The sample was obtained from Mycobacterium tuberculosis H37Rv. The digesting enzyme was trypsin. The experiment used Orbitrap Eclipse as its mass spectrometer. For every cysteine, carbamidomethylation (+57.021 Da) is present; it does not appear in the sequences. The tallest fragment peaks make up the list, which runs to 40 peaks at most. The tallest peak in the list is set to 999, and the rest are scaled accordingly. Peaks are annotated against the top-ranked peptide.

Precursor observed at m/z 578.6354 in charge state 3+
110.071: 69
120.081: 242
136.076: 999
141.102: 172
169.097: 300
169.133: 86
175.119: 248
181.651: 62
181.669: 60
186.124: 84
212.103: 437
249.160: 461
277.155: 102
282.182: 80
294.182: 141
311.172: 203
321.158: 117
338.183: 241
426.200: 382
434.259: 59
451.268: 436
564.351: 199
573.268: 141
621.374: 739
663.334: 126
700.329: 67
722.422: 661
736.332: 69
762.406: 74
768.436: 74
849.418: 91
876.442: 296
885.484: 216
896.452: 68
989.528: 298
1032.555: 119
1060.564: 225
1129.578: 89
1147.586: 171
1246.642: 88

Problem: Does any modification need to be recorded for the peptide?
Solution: No, none to report.

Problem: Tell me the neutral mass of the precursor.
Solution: Subtract 1.00728 from the m/z and multiply the result by 3: 1732.884 Da.

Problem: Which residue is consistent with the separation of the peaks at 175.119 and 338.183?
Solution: Here the gap is 163.064, a match for tyrosine (Y) with its residue mass of 163.063.

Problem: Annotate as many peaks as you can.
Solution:
136.076: immonium Y
621.374: y_5+
722.422: y_6+
249.160: a_2+
212.103: int PN
451.268: y_3+
426.200: int PNVD
175.119: y_1+
120.081: immonium F
338.183: y_2+
885.484: y_7+
311.172: int PNV
564.351: y_4+
1147.586: y_9+
573.268: int PNVDF
1032.555: y_8+
321.158: y_2-NH3+
277.155: b_2+
849.418: b_7+
1129.578: y_9-H2O+
1246.642: y_10+
736.332: int PNVDFY

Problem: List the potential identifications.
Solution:
1) LYPNVDFYTGLIYR (secure, 99%)

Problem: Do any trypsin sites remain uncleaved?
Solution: Missed sites: 0.

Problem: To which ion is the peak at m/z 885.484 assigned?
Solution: The peak at m/z 885.484 belongs to y_7+, i.e. the last 7 residues (YTGLIYR), charge 1+.

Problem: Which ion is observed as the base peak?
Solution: Identity of m/z 136.076: immonium Y - the immonium ion of tyrosine.

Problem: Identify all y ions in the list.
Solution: y1, y2, y3, y4, y5, y6, y7, y8, y9 and y10.